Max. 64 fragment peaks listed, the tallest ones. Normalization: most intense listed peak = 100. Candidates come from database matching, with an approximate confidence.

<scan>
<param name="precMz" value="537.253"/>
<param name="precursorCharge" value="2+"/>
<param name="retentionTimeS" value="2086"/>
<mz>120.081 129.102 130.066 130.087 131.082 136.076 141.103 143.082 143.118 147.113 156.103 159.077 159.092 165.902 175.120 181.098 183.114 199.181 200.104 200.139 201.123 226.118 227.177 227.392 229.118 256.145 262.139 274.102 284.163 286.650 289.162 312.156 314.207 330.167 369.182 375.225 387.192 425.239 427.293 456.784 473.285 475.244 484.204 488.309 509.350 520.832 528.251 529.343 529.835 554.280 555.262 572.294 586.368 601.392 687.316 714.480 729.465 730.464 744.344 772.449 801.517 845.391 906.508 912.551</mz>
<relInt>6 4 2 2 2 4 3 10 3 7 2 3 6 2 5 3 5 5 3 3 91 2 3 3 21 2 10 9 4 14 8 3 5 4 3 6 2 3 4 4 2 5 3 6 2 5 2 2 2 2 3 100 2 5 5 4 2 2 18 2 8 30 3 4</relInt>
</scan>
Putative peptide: DLTGDPWGGR
Assignment confidence: firm, 99%
PTMs: none | Share of listed intensity explained: 68% | Backbone bonds with an ion: 7 of 9 | Protein match: Cytochrome bo(3) ubiquinol oxidase subunit 1 (cyoB, P0ABJ0) | Measured neutral mass: 1072.491 Da | Stretches of unproven order: D1-L2
Ions assigned: 175.120: y1, 289.162: y3, 475.244: y4, 572.294: y5, 286.650: y5 2+, 687.316: y6, 744.344: y7, 845.391: y8, 229.118: b2, 330.167: b3, 387.192: b4, 555.262: y5-NH3, 312.156: b3-H2O, 369.182: b4-H2O, 484.204: b5-H2O, 201.123: a2, 528.251: precursor-H2O 2+, 131.082: internal-TG-CO, 159.077: internal-TG, 274.102: internal-TGD, 159.092: W immonium

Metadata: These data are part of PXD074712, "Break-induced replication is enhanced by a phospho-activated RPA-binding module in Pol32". Species listed for the study: Escherichia coli and Saccharomyces cerevisiae. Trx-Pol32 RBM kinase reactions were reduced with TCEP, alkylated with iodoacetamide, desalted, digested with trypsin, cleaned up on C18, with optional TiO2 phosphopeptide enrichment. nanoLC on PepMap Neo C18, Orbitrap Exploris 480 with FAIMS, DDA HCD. Sample details: material: recombinant Trx-Pol32 RBM (aa 248-264) fusion protein expressed in E. coli; treatment: in vitro kinase reaction with TAP-tagged Cka2. Proteins were subjected to digestion with trypsin. The measurements used Orbitrap Exploris 480 as the mass spectrometer and HCD for fragmentation.